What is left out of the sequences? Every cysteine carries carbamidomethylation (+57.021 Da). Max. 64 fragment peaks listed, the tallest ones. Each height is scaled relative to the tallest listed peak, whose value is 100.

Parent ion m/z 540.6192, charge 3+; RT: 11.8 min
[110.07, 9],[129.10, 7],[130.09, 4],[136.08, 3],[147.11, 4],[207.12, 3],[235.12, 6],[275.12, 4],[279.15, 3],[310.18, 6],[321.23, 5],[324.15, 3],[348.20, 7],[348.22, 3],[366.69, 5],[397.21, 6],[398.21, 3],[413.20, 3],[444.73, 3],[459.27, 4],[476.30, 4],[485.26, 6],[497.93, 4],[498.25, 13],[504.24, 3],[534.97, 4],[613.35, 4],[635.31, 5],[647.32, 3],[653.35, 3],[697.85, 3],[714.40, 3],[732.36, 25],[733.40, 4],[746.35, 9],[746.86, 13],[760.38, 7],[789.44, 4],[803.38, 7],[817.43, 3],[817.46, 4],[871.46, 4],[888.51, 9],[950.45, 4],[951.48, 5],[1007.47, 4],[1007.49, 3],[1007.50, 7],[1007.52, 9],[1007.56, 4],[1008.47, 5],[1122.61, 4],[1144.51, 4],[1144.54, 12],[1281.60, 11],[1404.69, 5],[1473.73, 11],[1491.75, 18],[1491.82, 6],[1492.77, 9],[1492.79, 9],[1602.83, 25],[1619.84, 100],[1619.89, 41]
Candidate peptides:
1) KPIHHGFAPHTSYK - secure, 99%
Mods: none
Chemical formula: C76H110N22O18
Calculated monoisotopic mass: 1618.8368 Da
Intensity explained: 56%
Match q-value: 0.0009
From protein: Hemocyanin (C7M84_018725, A0A3R7P7W3)
Position in protein: 264-277
Measured neutral mass: 1618.836 Da
Order not fixed by the main ion series: G6-A8
Fragment annotation: {"110.07": "Imm-H", "129.10": "y1-H2O", "130.09": "y1-NH3", "136.08": "Imm-Y", "147.11": "y1", "310.18": "y2", "321.23": "b3-H2O", "348.20": "internal PIH", "366.69": "y6 2+", "397.21": "y3", "459.27": "b4-NH3", "476.30": "b4", "485.26": "internal PIHH", "498.25": "y4", "504.24": "y9 2+", "613.35": "b5", "635.31": "y5", "647.32": "b12-NH3 2+", "653.35": "b6-NH3", "697.85": "y12 2+", "732.36": "y6", "871.46": "b8-NH3", "1007.50": "y9", "1122.61": "b10", "1144.54": "y10", "1281.60": "y11", "1473.73": "b13", "1491.75": "y13", "1619.84": "prec"}

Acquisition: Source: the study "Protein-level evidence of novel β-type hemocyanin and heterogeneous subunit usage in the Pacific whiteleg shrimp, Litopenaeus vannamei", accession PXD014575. The material is from Penaeus vannamei. The sample: material: hemolymph. The proteins underwent trypsin digestion. MS instrument: TripleTOF 5600.